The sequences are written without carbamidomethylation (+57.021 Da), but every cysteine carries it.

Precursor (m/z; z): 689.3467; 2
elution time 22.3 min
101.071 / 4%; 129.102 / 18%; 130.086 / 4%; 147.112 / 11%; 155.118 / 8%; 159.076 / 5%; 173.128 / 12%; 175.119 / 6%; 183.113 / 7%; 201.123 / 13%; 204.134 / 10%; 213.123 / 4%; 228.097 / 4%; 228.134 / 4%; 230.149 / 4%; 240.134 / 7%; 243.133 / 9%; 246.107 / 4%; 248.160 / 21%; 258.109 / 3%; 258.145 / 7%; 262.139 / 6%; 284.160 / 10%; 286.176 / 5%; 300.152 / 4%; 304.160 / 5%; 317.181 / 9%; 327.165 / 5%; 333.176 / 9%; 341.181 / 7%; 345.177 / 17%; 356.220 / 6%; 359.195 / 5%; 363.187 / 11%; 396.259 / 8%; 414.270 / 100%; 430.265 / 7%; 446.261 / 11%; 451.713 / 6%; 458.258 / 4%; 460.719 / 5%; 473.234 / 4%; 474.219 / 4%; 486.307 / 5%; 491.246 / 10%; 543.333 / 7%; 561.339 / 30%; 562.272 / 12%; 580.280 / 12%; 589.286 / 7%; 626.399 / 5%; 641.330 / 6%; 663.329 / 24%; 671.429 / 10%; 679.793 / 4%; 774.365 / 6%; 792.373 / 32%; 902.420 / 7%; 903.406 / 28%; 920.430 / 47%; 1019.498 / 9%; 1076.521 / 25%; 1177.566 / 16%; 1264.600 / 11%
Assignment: ISTGVQETAQDTK
Confidence: 99%
PTMs: none
Precursor error: +0.4 ppm
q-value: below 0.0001
Observed mass: 1376.679 Da
Labelled peaks:
m/z 101.071: imm. Q
m/z 129.102: y1-H2O
m/z 130.086: y1-NH3
m/z 147.112: y1
m/z 159.076: internal-TG
m/z 173.128: a2
m/z 183.113: b2-H2O
m/z 201.123: b2
m/z 228.097: internal-STG-H2O
m/z 228.134: internal-VQ
m/z 230.149: y2-H2O
m/z 240.134: internal-TGV-H2O
m/z 246.107: internal-STG
m/z 248.160: y2
m/z 258.109: internal-QE
m/z 258.145: internal-TGV
m/z 284.160: b3-H2O
m/z 341.181: b4-H2O
m/z 345.177: y3-H2O
m/z 359.195: b4
m/z 363.187: y3
m/z 430.265: a5
m/z 451.713: y8-H2O^2
m/z 458.258: b5
m/z 460.719: y8^2
m/z 473.234: y4-H2O
m/z 474.219: y4-NH3
m/z 491.246: y4
m/z 580.280: y11-H2O^2
m/z 589.286: y11^2
m/z 663.329: y6
m/z 774.365: y7-H2O
m/z 792.373: y7
m/z 902.420: y8-H2O
m/z 903.406: y8-NH3
m/z 920.430: y8
m/z 1019.498: y9
m/z 1076.521: y10
m/z 1177.566: y11
m/z 1264.600: y12

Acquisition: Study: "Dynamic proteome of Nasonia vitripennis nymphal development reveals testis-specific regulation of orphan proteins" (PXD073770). The sample material stems from Nasonia vitripennis. Proteomic profiling of heads, legs and testes of Nasonia vitripennis males across four successive pupal stages (white, red-eyed white, bicolor, black nymph), with a focus on testis differentiation. Each tissue and stage was sampled as three independent pools of 64 wasps. The protein sample was treated with trypsin for digestion. Instrument used: Q Exactive HF.